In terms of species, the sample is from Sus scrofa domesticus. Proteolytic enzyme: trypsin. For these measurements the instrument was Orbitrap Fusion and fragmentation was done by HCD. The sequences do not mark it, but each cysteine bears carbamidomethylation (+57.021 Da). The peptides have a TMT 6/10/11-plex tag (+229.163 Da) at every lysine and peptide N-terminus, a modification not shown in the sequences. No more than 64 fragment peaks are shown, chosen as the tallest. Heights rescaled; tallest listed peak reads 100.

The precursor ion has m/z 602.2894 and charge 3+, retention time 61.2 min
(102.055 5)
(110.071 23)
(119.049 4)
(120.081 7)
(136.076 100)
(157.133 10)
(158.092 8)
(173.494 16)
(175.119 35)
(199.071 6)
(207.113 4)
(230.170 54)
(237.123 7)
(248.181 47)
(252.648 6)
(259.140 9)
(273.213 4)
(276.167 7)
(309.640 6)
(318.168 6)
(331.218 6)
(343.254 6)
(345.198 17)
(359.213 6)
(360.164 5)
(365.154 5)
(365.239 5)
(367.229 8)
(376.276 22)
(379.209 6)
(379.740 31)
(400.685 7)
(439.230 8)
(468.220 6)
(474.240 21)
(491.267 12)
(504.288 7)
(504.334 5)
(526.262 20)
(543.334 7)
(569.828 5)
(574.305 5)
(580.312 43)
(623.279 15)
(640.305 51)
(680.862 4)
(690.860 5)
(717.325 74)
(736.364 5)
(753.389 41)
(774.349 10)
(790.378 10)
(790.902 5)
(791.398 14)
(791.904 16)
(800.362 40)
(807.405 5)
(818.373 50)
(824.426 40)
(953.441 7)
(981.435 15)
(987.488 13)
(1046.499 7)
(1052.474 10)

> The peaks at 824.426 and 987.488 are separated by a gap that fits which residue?
The two peaks differ by 163.062; this matches tyrosine (Y), residue mass 163.063.

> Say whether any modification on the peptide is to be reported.
Nope.

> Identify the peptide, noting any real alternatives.
DEQDTYAINSYTR [0.99]

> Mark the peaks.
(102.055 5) immonium E
(110.071 23) ?
(119.049 4) ?
(120.081 7) ?
(136.076 100) immonium Y
(157.133 10) ?
(158.092 8) y1-NH3
(173.494 16) ?
(175.119 35) y1
(199.071 6) ?
(207.113 4) ?
(230.170 54) cleaved tag
(237.123 7) ?
(248.181 47) ?
(252.648 6) ?
(259.140 9) y2-NH3
(273.213 4) ?
(276.167 7) y2
(309.640 6) ?
(318.168 6) ?
(331.218 6) ?
(343.254 6) ?
(345.198 17) b1
(359.213 6) ?
(360.164 5) ?
(365.154 5) ?
(365.239 5) ?
(367.229 8) ?
(376.276 22) ?
(379.209 6) ?
(379.740 31) ?
(400.685 7) ?
(439.230 8) y3
(468.220 6) ?
(474.240 21) b2
(491.267 12) ?
(504.288 7) ?
(504.334 5) ?
(526.262 20) y4
(543.334 7) ?
(569.828 5) ?
(574.305 5) a3
(580.312 43) ?
(623.279 15) y5-NH3
(640.305 51) y5
(680.862 4) ?
(690.860 5) ?
(717.325 74) b4
(736.364 5) y6-NH3
(753.389 41) y6
(774.349 10) ?
(790.378 10) a5
(790.902 5) ?
(791.398 14) ?
(791.904 16) ?
(800.362 40) b5-H2O
(807.405 5) y7-NH3
(818.373 50) b5
(824.426 40) y7
(953.441 7) a6
(981.435 15) b6
(987.488 13) y8
(1046.499 7) ?
(1052.474 10) b7

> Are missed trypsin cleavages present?
None were missed.